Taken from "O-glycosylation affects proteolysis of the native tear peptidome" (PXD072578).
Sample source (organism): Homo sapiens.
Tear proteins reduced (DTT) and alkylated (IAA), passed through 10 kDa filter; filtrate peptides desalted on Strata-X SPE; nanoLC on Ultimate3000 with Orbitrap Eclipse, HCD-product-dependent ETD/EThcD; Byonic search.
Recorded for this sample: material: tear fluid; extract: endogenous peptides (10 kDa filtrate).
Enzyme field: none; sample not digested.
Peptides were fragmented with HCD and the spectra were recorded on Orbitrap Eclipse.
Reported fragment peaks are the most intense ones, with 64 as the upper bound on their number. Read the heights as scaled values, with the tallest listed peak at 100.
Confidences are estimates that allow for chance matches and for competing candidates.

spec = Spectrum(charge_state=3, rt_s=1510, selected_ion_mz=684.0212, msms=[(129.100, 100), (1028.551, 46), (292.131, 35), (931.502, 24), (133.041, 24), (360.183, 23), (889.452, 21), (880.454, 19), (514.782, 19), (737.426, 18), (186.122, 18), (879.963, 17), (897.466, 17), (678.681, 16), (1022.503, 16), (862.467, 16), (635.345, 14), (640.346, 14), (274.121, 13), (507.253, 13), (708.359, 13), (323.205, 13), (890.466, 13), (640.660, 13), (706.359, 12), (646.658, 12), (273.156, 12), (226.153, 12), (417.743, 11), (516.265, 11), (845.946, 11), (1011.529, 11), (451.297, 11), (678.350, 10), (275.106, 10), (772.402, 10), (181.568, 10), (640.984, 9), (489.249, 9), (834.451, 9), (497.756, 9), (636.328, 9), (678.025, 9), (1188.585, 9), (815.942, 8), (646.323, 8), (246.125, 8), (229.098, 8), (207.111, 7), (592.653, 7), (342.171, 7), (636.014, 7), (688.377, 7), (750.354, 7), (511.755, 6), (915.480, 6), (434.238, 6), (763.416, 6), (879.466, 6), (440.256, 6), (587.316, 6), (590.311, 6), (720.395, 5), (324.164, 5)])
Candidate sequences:
  SGKSFKAGVC[+57.0215]PPKKSAQC[+57.0215]L (0.99)
PTMs: carbamidomethylation on C10 and carbamidomethylation on C18
Calculated monoisotopic mass: 2049.0500 Da
Explained intensity: 60%
Bonds covered: 12 of 18
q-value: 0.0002
Protein match: Antileukoproteinase (SLPI, P03973)
Taxon: Homo sapiens
Peak assignments: y2 = 292.13, y6 = 706.36, y7 = 834.45, y8 = 931.50, y9 = 1028.55, y9²⁺ = 514.78, y10 = 1188.59, y13²⁺ = 708.36, y14²⁺ = 772.40, y15²⁺ = 845.95, y16²⁺ = 889.45, b3 = 273.16, b4 = 360.18, b5 = 507.25, b6 = 635.35, b8 = 763.42, b9 = 862.47, b10 = 1022.50, b10²⁺ = 511.76, b16²⁺ = 815.94, b17²⁺ = 879.96, y2-H2O = 274.12, y9-NH3 = 1011.53, y16-H2O²⁺ = 880.45, b4-H2O = 342.17, b5-H2O = 489.25, b7-H2O = 688.38, p-H2O³⁺ = 678.03, p-NH3³⁺ = 678.35, int GK = 186.12, int PK = 226.15, int PPK = 323.21, int SFKA = 434.24, int PPKK = 451.30, imm. C(cam) = 133.04, p-NH3³⁺ isotope = 678.68